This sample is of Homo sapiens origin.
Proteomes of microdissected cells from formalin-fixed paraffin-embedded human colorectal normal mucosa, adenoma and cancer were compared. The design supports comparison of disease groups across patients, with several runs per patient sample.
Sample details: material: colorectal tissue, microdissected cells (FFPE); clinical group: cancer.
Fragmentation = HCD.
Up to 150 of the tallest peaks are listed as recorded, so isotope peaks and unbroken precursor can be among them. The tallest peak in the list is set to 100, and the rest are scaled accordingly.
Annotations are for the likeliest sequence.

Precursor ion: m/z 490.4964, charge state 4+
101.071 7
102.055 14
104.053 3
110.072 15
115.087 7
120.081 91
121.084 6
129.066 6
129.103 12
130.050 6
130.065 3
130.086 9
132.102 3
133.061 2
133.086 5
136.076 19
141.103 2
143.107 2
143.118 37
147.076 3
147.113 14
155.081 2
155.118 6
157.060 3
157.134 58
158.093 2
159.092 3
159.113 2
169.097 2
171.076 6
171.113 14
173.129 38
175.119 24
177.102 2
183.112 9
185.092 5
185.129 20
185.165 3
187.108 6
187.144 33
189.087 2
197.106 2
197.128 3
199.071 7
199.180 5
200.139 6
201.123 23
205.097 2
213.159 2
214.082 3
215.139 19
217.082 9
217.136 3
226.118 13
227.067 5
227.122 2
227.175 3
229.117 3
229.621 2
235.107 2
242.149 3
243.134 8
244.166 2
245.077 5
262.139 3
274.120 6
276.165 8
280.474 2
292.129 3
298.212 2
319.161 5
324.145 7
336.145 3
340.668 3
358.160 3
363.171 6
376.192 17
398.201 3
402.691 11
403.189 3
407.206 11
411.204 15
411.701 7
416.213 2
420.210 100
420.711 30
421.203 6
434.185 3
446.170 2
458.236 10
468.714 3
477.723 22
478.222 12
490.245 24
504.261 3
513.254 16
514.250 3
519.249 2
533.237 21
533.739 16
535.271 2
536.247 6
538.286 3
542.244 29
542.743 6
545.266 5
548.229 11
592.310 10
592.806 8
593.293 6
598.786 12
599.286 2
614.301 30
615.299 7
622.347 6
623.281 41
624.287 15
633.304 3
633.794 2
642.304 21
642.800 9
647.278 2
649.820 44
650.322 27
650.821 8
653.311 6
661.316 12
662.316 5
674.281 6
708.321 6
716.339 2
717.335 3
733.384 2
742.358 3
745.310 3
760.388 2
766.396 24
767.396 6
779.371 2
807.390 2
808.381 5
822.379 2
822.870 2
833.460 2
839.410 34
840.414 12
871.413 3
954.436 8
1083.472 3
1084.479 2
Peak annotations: {"101.071": "imm(Q)", "102.055": "imm(E)", "110.072": "imm(H)", "120.081": "imm(F)", "121.084": "imm(F) iso1", "157.134": "a2", "158.093": "y1-NH3", "173.129": "int(LS-CO)", "175.119": "y1", "177.102": "int(GF-CO)", "183.112": "int(LS-H2O)", "185.129": "b2", "199.180": "int(LL-CO)", "201.123": "int(LS)", "205.097": "int(GF)", "215.139": "int(LE-CO)", "217.082": "int(ED-CO)", "226.118": "int(PQ)", "227.067": "int(ED-H2O)", "227.122": "int(PQ) iso1", "227.175": "int(LL)", "235.107": "int(FS)", "243.134": "int(LE)", "245.077": "int(ED)", "274.120": "int(SGF-H2O)", "280.474": "y7^3", "292.129": "int(SGF)", "298.212": "b3", "358.160": "int(LED)", "363.171": "y6-NH3^2", "376.192": "y3", "411.204": "y7-H2O^2", "411.701": "y7-NH3^2", "420.210": "y7^2", "420.711": "y7^2 iso1", "468.714": "y8-H2O^2", "477.723": "y8^2", "478.222": "y8^2 iso1", "513.254": "y4", "533.237": "y9-H2O^2", "533.739": "y9-H2O^2 iso1", "542.244": "y9^2", "542.743": "y9^2 iso1", "598.786": "y10^2", "599.286": "y10^2 iso1", "614.301": "y5", "615.299": "y5 iso1", "633.794": "y11-NH3^2", "642.304": "y11^2", "642.800": "y11^2 iso1", "742.358": "y6", "822.379": "y7-NH3", "839.410": "y7", "840.414": "y7 iso1", "954.436": "y8", "1083.472": "y9", "1084.479": "y9 iso1"}
Peptide matches:
#1 ALLSSGFSLEDPQTHSNR	0.99
PTMs: none | Chemical formula: C83H131N25O30 | Calculated monoisotopic mass: 1957.9494 Da | Bond coverage: 12 of 17 | Protein: Heat shock protein HSP 90-beta (HSP90AB1, P08238) | Protein positions: 662-679 | Organism: Homo sapiens | Observed mass: 1957.956 Da | Residues the ladder does not order: A1-L2, S4-F7, S16-N17